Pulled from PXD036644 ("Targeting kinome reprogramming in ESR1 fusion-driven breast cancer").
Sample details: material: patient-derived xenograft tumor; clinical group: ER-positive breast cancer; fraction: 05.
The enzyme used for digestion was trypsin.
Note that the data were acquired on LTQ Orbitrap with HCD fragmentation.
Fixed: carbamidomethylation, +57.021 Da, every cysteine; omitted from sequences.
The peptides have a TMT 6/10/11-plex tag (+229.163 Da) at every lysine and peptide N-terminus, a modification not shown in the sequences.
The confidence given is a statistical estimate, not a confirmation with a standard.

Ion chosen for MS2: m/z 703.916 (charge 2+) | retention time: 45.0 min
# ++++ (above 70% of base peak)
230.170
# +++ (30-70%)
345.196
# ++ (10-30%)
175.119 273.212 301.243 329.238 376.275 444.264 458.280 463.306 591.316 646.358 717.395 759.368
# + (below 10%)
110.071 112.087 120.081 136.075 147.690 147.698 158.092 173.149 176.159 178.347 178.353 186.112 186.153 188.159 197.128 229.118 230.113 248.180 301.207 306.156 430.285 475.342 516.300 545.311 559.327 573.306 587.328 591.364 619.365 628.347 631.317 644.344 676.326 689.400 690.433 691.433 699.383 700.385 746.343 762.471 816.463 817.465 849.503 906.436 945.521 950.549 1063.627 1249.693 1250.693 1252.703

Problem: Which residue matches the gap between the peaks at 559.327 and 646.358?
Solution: The match is serine (S): gap 87.031, residue mass 87.032.

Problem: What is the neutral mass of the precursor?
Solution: Taking the proton mass 1.00728 off the m/z and then multiplying by 2 gives 1405.817 Da.

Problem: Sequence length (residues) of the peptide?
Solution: It has 9 residues.

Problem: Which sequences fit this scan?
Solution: DITSAVQSK
Confidence: almost certain
Competing matches: n/a

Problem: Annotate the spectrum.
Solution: whole tag 230.170, b1 345.196, y1 376.275, a2 430.285, b2 458.280, y2 463.306, b3 559.327, y3 591.364, b4-18 628.347, b4 646.358, a5 689.400, y4 690.433, b5-18 699.383, b5 717.395, b6 816.463

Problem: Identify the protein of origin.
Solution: Nuclear receptor coactivator 6 (NCOA6, Q14686, Homo sapiens), residues 2050 to 2058.